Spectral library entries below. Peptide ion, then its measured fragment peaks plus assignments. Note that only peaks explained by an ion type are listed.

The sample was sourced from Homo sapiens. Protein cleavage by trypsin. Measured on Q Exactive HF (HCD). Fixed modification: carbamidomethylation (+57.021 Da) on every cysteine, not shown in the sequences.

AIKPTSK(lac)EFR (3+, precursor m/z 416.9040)
288.156 15 internal SK(lac)
322.187 71 y2
451.230 45 y3
464.260 15 b8^2
468.743 44 y7^2
532.791 56 y8^2
651.346 17 y4
738.374 21 y5
918.467 17 y7-H2O
936.481 100 y7
Conf.: 90%

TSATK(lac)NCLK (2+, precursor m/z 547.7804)
242.113 42 b3-H2O
420.228 22 y3
534.270 62 y4
734.397 62 y5
835.428 100 y6
906.471 66 y7
993.512 16 y8
Conf.: 90%

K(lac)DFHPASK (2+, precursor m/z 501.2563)
216.135 11 y2-H2O
234.145 33 y2
270.146 8 y5^2
305.183 11 y3
316.151 23 b2
384.226 10 y4-H2O
402.234 100 y4
463.219 17 b3
492.258 5 parent-H2O^2
521.286 8 y5-H2O
539.295 8 y5
572.282 29 a4
600.279 20 b4
686.366 16 y6
801.398 18 y7
Conf.: 90%